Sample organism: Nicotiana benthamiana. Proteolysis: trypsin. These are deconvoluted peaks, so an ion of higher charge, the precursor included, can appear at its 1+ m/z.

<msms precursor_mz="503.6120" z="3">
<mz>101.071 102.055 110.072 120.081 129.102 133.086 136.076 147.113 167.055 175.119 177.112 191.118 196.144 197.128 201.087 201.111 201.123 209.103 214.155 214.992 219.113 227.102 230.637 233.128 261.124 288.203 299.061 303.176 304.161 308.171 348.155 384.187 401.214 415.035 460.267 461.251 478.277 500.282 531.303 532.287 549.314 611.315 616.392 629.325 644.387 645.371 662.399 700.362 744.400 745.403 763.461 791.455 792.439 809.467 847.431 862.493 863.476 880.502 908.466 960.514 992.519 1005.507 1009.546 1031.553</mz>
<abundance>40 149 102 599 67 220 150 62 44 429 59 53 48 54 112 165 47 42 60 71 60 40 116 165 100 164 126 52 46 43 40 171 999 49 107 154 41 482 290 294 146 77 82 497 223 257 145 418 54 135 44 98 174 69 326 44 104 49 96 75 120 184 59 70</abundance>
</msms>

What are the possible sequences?
1. QIVHALFAEVPER - very high, 99%

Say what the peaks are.
| m/z | ion |
|---|---|
| 101.07 | a1 |
| 102.06 | imm(E) |
| 110.07 | imm(H) |
| 120.08 | imm(F) |
| 175.12 | y1 |
| 191.12 | internal FA-CO |
| 197.13 | internal VP |
| 201.09 | internal AE |
| 201.11 | y3++ |
| 209.10 | internal HA |
| 214.16 | a2 |
| 219.11 | internal FA |
| 227.10 | internal PE |
| 230.64 | b4-H2O++ |
| 304.16 | y2 |
| 308.17 | internal VHA |
| 348.16 | internal FAE |
| 384.19 | y3-NH3 |
| 401.21 | y3 |
| 460.27 | b4-H2O |
| 461.25 | b4-NH3 |
| 478.28 | b4 |
| 500.28 | y4 |
| 531.30 | b5-H2O |
| 532.29 | b5-NH3 |
| 549.31 | b5 |
| 611.32 | y5-H2O |
| 629.33 | y5 |
| 644.39 | b6-H2O |
| 645.37 | b6-NH3 |
| 662.40 | b6 |
| 700.36 | y6 |
| 791.46 | b7-H2O |
| 792.44 | b7-NH3 |
| 809.47 | b7 |
| 847.43 | y7 |
| 862.49 | b8-H2O |
| 863.48 | b8-NH3 |
| 880.50 | b8 |
| 960.51 | y8 |
| 992.52 | b9-NH3 |
| 1009.55 | b9 |
| 1031.55 | y9 |